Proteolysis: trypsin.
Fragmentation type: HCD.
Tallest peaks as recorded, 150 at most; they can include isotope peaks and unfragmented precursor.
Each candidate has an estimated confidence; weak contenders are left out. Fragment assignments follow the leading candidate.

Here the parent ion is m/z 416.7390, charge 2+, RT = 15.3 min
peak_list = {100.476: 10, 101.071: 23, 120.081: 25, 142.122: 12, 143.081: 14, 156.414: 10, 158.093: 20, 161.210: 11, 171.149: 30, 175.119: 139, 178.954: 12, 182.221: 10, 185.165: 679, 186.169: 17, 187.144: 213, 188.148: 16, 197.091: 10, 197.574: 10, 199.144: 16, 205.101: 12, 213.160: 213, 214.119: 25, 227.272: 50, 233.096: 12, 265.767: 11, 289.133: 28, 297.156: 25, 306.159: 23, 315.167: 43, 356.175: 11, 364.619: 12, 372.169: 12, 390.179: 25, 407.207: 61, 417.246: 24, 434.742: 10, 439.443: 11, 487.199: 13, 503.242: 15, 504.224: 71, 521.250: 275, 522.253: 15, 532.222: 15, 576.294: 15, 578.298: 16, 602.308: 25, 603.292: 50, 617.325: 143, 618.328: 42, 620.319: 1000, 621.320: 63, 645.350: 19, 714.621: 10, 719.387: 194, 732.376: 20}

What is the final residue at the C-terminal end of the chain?
Arginine (R).

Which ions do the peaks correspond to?
175.12,y1 +R
306.16,y2 +M
407.21,y3 +T
521.25,y4 +N
620.32,y5 +V
719.39,y6 +V
213.16,b2 +LV
158.09,y1-NH3
289.13,y2-NH3
390.18,y3-NH3
503.24,y4-H2O
504.22,y4-NH3
602.31,y5-H2O
603.29,y5-NH3
185.17,a2
171.15,int(VV-CO)
199.14,int(VV)
205.10,int(TM-CO)
214.12,int(VN)
233.10,int(TM)
297.16,int(VNT-H2O)
315.17,int(VNT)
186.17,a2 M+1
522.25,y4 M+1
621.32,y5 M+1

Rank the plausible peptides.
LVVNTMR
Reliability: confident
Lower-ranked matches: none

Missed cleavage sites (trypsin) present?
No, none.

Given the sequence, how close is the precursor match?
From the calculated m/z, 416.7391, an error of -0.3 ppm follows.

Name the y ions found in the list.
y1, y2, y3, y4, y5 and y6.

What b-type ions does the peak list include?
b2.